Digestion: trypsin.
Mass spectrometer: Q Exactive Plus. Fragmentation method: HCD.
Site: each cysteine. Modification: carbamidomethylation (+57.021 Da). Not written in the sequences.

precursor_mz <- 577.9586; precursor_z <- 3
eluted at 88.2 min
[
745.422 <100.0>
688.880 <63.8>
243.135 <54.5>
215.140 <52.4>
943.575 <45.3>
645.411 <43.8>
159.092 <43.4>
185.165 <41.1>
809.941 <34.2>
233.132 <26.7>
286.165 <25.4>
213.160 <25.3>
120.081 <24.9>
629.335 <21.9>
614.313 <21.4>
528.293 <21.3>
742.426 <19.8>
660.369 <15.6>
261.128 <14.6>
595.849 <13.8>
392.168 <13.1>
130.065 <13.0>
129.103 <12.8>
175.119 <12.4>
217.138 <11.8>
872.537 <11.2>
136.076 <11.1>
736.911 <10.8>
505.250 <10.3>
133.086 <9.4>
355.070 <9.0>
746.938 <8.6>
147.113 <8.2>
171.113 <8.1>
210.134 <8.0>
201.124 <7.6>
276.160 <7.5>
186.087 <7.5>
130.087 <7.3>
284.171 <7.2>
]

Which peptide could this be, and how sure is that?
M[Oxidation]LMIPDSWLTPFHK
Confidence: 90%
Alternatives: MLM[Oxidation]IPDSWLTPFHK (5%)

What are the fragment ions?
147.113 → y1+
284.171 → y2+
528.293 → y4+
629.335 → y5+
742.426 → y6+
614.313 → y10++
261.128 → b2+
392.168 → b3+
505.250 → b4+
129.103 → y1-H2O+
130.087 → y1-NH3+
233.132 → a2+
120.081 → imm F
159.092 → imm W

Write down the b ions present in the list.
b2, b3 and b4.

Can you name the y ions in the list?
y1, y2, y4, y5, y6 and y10.

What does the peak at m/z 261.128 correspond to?
What appears at m/z 261.128 is b2+, namely the first 2 residues (ML), charge 1+.

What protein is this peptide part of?
ATP synthase subunit b (WBGene00089743, A0A454Y653, Pristionchus pacificus), residues 115 to 128.